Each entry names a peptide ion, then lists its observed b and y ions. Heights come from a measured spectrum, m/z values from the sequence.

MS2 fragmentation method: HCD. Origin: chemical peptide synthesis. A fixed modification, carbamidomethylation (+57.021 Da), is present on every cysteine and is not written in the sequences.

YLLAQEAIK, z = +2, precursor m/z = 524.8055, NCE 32
147.113 / 128 y1
260.197 / 47 y2
277.155 / 543 b2
331.234 / 67 y3
386.732 / 46 y7(2+)
390.239 / 54 b3
460.277 / 72 y4
461.276 / 22 b4
588.335 / 131 y5
589.334 / 34 b5
659.372 / 464 y6
772.456 / 1000 y7
885.540 / 128 y8

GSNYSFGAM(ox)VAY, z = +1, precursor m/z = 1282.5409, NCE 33
145.061 / 164 b2
182.081 / 271 y1
253.118 / 160 y2
259.104 / 716 b3
352.187 / 163 y3
422.167 / 896 b4
499.222 / 331 y4
509.199 / 518 b5
656.267 / 589 b6
713.289 / 457 b7
784.326 / 1000 b8
931.361 / 927 b9

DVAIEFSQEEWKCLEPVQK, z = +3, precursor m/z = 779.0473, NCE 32
147.113 / 273 y1
215.103 / 1000 b2
275.171 / 236 y2
286.140 / 878 b3
471.293 / 684 y4
501.276 / 61 y8(2+)
830.904 / 259 y13(2+)
873.450 / 298 y7
904.438 / 306 y14(2+)
968.959 / 521 y15(2+)
1001.545 / 85 y8
1025.501 / 109 y16(2+)
1061.020 / 91 y17(2+)
1187.624 / 240 y9
1316.667 / 96 y10
1445.709 / 93 y11

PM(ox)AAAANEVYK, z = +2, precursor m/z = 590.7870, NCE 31
147.113 / 357 y1
245.095 / 811 b2
310.176 / 552 y2
316.133 / 331 b3
387.170 / 246 b4
409.245 / 99 y3
458.207 / 141 b5
529.244 / 107 b6
542.261 / 117 y10(2+)
643.287 / 119 b7
652.330 / 202 y5
723.367 / 260 y6
772.329 / 304 b8
794.404 / 423 y7
865.441 / 467 y8
871.398 / 144 b9
936.479 / 1000 y9
1083.514 / 226 y10

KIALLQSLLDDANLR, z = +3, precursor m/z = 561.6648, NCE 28
175.119 / 28 y1
242.186 / 15 b2
270.199 / 11 b5(2+)
288.203 / 23 y2
294.659 / 8 y5(2+)
313.223 / 26 b3
334.229 / 69 b6(2+)
352.172 / 25 y6(2+)
377.745 / 112 b7(2+)
402.246 / 72 y3
408.714 / 134 y7(2+)
426.307 / 117 b4
434.287 / 47 b8(2+)
465.256 / 19 y8(2+)
473.283 / 157 y4
490.829 / 25 b9(2+)
508.772 / 11 y9(2+)
539.392 / 162 b5
548.342 / 14 b10(2+)
572.801 / 17 y10(2+)
588.310 / 276 y5
605.856 / 11 b11(2+)
629.344 / 13 y11(2+)
641.374 / 10 b12(2+)
667.450 / 104 b6
703.337 / 1000 y6
754.482 / 333 b7
816.421 / 700 y7
867.566 / 331 b8
929.505 / 51 y8
980.650 / 28 b9
1016.537 / 113 y9

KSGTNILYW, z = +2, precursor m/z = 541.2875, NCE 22
205.097 / 815 y1
216.134 / 3 b2
301.169 / 11 b6(2+)
357.711 / 96 b7(2+)
368.160 / 631 y2
374.203 / 9 b4
439.243 / 32 b8(2+)
481.245 / 42 y3
488.246 / 15 b5
594.329 / 7 y4
601.330 / 209 b6
714.414 / 814 b7
866.441 / 6 y7
877.478 / 1000 b8